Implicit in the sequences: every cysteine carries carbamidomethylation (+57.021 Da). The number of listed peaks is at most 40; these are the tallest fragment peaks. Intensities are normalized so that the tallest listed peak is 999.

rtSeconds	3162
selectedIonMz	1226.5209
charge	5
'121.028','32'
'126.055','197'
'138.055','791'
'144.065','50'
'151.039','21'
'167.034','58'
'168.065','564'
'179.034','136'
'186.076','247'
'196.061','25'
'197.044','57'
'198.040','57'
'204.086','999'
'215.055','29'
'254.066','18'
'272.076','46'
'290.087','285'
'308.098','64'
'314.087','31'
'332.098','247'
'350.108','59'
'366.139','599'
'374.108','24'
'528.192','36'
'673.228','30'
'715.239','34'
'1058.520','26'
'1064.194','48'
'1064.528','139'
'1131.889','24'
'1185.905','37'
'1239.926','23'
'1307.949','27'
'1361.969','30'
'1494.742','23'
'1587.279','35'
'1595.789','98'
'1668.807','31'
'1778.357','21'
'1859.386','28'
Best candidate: unknown
Precursor neutral mass: 6127.568 Da

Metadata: The analysed material came from Mus musculus. Recorded for this sample: material: blood plasma. The proteins were cleaved with trypsin. Fragmentation method: HCD.